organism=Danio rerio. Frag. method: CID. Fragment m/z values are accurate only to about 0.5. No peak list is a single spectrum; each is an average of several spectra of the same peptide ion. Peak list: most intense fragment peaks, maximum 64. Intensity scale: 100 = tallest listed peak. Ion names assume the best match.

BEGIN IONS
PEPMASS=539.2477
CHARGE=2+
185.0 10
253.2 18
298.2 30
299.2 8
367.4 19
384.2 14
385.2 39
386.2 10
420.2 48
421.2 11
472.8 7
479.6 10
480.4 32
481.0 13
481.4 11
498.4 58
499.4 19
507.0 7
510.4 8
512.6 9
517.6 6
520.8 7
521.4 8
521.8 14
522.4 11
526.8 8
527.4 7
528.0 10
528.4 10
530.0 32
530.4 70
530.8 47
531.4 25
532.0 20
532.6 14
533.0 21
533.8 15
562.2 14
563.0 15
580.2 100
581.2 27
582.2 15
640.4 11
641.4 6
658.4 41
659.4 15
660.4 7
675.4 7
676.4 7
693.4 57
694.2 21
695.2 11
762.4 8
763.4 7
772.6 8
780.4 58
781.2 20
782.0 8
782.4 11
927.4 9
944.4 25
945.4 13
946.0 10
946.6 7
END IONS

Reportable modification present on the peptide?
Yes, it carries carbamidomethylation on C6.

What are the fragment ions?
m/z 420.2: y4
m/z 580.2: y5
m/z 693.4: y6
m/z 780.4: y7
m/z 298.2: b3
m/z 385.2: b4
m/z 498.4: b5
m/z 658.4: b6
m/z 772.6: b7
m/z 944.4: b9
m/z 562.2: y5-H2O
m/z 675.4: y6-H2O
m/z 480.4: b5-H2O
m/z 640.4: b6-H2O
m/z 927.4: b9-NH3
m/z 530.4: p-H2O 2+
m/z 386.2: b4 isotope
m/z 421.2: y4 isotope
m/z 499.4: b5 isotope
m/z 581.2: y5 isotope
m/z 659.4: b6 isotope
m/z 945.4: b9 isotope

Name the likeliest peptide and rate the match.
ALLSLC(cam)NGDD
Probability correct: 99%

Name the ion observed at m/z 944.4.
That peak, m/z 944.4, is b9: the first 9 residues (ALLSLCNGD), charge 1+.

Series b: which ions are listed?
b3, b4, b5, b6, b7 and b9.

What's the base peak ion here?
mz=580.2; ion=y5; description=the last 5 residues (CNGDD), charge 1+

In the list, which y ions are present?
y4, y5, y6 and y7.